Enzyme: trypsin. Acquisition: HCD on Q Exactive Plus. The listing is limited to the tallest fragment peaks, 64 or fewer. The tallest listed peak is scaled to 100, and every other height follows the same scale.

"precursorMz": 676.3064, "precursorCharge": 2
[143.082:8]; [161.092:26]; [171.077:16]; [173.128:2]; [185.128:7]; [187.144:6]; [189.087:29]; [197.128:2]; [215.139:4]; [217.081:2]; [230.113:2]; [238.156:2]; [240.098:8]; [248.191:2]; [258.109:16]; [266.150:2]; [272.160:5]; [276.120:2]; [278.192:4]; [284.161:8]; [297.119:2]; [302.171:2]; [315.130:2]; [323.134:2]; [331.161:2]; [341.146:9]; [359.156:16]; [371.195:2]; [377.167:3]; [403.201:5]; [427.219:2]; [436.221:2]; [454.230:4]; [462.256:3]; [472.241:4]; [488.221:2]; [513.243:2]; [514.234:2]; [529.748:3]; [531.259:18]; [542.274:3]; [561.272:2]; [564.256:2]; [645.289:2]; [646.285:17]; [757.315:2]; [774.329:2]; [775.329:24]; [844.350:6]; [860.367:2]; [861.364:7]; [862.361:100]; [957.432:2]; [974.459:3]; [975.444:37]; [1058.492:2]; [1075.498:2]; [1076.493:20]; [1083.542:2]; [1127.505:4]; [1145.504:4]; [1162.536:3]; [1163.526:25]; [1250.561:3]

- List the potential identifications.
  TSSTLSEDQMSR(+10.01)
Conf.: 99%

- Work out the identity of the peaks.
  {"a2": 161.092, "b2-H2O": 171.077, "y1": 185.128, "int(TL-CO)": 187.144, "b2": 189.087, "int(TL-H2O)": 197.128, "int(TL)": 215.139, "int(SE)": 217.081, "b3-H2O": 258.109, "y2": 272.160, "b3": 276.120, "int(STL-H2O)": 284.161, "int(STL)": 302.171, "b4-H2O": 359.156, "b4": 377.167, "y3": 403.201, "b5-H2O": 472.241, "y8++": 488.221, "y4-NH3": 514.234, "y9-H2O++": 529.748, "y4": 531.259, "y5": 646.285, "y6-H2O": 757.315, "y6": 775.329, "y7-H2O": 844.350, "y7": 862.361, "y8-H2O": 957.432, "y8": 975.444, "y9-H2O": 1058.492, "y9": 1076.493, "y10-H2O": 1145.504, "y10": 1163.526, "y11": 1250.561}

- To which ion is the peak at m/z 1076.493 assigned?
  The ion observed at m/z 1076.493 is y9. It represents the last 9 residues (TLSEDQMSR), charge 1+.

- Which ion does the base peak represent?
  You are looking at y7 at m/z 862.361, which corresponds to the last 7 residues (SEDQMSR), charge 1+.

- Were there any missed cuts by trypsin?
  It has none.